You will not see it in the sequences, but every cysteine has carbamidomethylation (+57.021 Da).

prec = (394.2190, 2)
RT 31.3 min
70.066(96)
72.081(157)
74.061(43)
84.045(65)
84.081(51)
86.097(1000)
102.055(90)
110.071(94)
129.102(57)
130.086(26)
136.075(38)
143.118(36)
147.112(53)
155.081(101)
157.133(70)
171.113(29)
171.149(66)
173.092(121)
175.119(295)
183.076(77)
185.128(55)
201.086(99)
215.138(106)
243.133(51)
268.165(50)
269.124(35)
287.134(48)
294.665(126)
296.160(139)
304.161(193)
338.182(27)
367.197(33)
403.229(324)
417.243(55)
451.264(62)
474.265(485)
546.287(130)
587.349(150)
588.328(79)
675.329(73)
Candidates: {"EALAVER": 0.99}
Elemental formula: C33H58N10O12; Theoretical neutral mass: 786.4236 Da; Mass error: -0.2 ppm; Cleavages seen: 5 of 6; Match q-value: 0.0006; Precursor neutral mass: 786.423 Da
Annotated peaks: 175.12 [y1+]; 304.16 [y2+]; 403.23 [y3+]; 474.27 [y4+]; 587.35 [y5+]; 201.09 [b2+]; 287.13 [y2-NH3+]; 183.08 [b2-H2O+]; 296.16 [b3-H2O+]; 367.20 [b4-H2O+]; 102.06 [a1+]; 173.09 [a2+]; 143.12 [internal AV-CO]; 157.13 [internal AL-CO]; 171.11 [internal AV]; 185.13 [internal AL]; 72.08 [imm V]; 84.05 [imm E-H2O]; 86.10 [imm L/I]

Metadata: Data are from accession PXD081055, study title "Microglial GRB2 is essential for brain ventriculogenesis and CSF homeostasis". In terms of species, the sample is from Mus musculus. Sample conditions: material: whole brain; genotype: wild type (Grb2 fl/fl control). Proteins were digested with trypsin. Note that the data were acquired on Q Exactive Plus with HCD fragmentation.